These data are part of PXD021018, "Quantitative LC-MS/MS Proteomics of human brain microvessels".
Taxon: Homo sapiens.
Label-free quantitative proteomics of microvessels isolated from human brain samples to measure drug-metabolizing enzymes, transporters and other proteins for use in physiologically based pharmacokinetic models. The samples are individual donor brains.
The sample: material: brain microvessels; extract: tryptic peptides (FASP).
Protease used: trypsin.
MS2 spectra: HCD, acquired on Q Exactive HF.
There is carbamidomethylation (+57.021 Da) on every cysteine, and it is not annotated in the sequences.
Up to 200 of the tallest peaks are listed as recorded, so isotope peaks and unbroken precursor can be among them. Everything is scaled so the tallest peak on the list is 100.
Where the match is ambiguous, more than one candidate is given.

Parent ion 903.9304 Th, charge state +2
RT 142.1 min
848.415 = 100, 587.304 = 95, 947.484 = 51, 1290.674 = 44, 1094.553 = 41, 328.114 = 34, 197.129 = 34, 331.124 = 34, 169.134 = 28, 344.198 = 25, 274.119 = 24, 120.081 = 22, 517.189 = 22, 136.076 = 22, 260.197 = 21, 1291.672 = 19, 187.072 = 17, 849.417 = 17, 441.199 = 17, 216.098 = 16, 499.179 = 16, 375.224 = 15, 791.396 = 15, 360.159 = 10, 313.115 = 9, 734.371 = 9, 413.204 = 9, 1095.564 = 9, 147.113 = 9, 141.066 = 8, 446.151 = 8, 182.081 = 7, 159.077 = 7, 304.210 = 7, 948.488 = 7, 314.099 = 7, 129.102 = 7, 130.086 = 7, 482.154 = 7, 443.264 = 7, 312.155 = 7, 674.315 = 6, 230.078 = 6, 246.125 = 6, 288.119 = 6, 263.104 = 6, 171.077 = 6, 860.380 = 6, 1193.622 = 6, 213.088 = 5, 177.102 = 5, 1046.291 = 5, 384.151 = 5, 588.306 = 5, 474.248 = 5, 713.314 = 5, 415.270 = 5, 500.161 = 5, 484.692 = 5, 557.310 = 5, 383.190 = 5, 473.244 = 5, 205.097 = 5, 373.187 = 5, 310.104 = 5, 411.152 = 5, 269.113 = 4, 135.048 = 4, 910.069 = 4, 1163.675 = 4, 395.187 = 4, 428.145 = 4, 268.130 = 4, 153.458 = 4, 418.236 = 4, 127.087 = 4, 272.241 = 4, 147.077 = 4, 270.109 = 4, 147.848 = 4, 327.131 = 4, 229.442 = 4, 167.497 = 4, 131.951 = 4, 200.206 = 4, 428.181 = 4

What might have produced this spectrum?
ADTNDPVFVGGFPDDLK (confidence 99%)

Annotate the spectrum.
Imm-F = 120.081 | y1-H2O+ = 129.102 | y1-NH3+ = 130.086 | y1+ = 147.113 | a2+ = 159.077 | internal PV-CO = 169.134 | internal GF-CO = 177.102 | b2+ = 187.072 | internal PV = 197.129 | internal GF = 205.097 | internal DP = 213.088 | internal TN = 216.098 | internal ND = 230.078 | y2+ = 260.197 | b3-H2O+ = 270.109 | b3+ = 288.119 | internal DPV = 312.155 | internal DTN-H2O = 313.115 | internal NDP = 327.131 | internal PDD = 328.114 | internal DTN = 331.124 | internal PVF = 344.198 | y3+ = 375.224 | b4-H2O+ = 384.151 | internal TNDP = 428.181 | internal PDDL = 441.199 | internal PVFV = 443.264 | internal DTND = 446.151 | y9++ = 474.248 | b5-H2O+ = 499.179 | b5-NH3+ = 500.161 | b5+ = 517.189 | internal PVFVGG = 557.310 | y5+ = 587.304 | y5+ M+1 = 588.306 | b7+ = 713.314 | y6+ = 734.371 | y7+ = 791.396 | y8+ = 848.415 | y8+ M+1 = 849.417 | b8+ = 860.380 | y9+ = 947.484 | y9+ M+1 = 948.488 | y10+ = 1094.553 | y10+ M+1 = 1095.564 | y11+ = 1193.622 | y12+ = 1290.674 | y12+ M+1 = 1291.672

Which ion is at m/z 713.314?
That's b7+ at m/z 713.314, in other words the first 7 residues (ADTNDPV), charge 1+.

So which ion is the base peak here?
mz=848.415; ion=y8+; description=the last 8 residues (GGFPDDLK), charge 1+

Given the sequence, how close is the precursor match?
Theoretical m/z = 903.9309, thus error = -0.5 ppm.